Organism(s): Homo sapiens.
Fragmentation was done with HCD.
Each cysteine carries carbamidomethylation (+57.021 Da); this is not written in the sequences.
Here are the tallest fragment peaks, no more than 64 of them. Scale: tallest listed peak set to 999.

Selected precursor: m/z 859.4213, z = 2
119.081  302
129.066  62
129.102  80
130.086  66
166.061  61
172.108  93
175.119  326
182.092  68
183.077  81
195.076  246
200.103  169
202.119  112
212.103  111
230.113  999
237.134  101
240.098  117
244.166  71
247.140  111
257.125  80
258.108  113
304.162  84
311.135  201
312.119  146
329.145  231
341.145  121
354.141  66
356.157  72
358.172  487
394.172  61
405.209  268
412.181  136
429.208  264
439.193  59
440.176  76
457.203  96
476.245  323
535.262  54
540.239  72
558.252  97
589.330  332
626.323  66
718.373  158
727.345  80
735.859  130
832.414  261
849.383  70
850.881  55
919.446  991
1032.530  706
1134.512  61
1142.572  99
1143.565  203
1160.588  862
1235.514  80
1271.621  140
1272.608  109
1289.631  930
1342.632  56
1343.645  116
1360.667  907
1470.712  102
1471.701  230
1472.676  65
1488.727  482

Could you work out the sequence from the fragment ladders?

For precursor m/z 859.4213 and charge 2+: neutral mass 1716.828 Da.

Stepping through the y ions from the C-terminus, beginning from water plus a proton (19.018):
y1 175.119: +156.101 = R
y2 304.162: +129.043 = E
y3 405.209: +101.047 = T
y4 476.245: +71.036 = A
y5 589.330: +113.085 = L/I
y6 718.373: +129.043 = E
y7 832.414: +114.041 = N
y8 919.446: +87.032 = S
y9 1032.530: +113.084 = L/I
y10 1160.588: +128.058 = Q
y11 1289.631: +129.043 = E
y12 1360.667: +71.036 = A
y13 1488.727: +128.060 = Q
From the end of the y ladder to the whole peptide (MH+): 229.11 = a mass that would fit Q + T

b series read N-terminus first; origin at a proton (1.007):
b2 230.113: +229.106 = a mass that would fit Q + T
b3 358.172: +128.059 = Q
b4 429.208: +71.036 = A
b5 558.252: +129.044 = E

So far the sequence reads <gap 229.106>QAEQLSNELATER, with masses in place of the unread parts. Mass does not tell L from I, so L stands for either.

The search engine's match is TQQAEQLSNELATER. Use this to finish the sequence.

229.106 Da is TQ, whose residues add up to 229.106.
Peptide mass: 1716.828 Da (calculated).

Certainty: confident, 99%
Marked peaks: 172.11 -> internal-QA-28 | 175.12 -> y_1 | 200.10 -> internal-QA | 202.12 -> a_2 | 212.10 -> b_2-18 | 230.11 -> b_2 | 240.10 -> internal-EQ-18 | 257.13 -> internal-QQ | 258.11 -> internal-EQ | 304.16 -> y_2 | 311.14 -> internal-QAE-18 | 329.15 -> internal-QAE | 341.15 -> b_3-17 | 358.17 -> b_3 | 405.21 -> y_3 | 412.18 -> b_4-17 | 429.21 -> b_4 | 457.20 -> internal-QQAE | 476.25 -> y_4 | 540.24 -> b_5-18 | 558.25 -> b_5 | 589.33 -> y_5 | 718.37 -> y_6 | 735.86 -> y_13-18^2+ | 832.41 -> y_7 | 919.45 -> y_8 | 1032.53 -> y_9 | 1142.57 -> y_10-18 | 1143.57 -> y_10-17 | 1160.59 -> y_10 | 1271.62 -> y_11-18 | 1272.61 -> y_11-17 | 1289.63 -> y_11 | 1343.65 -> y_12-17 | 1360.67 -> y_12 | 1470.71 -> y_13-18 | 1471.70 -> y_13-17 | 1488.73 -> y_13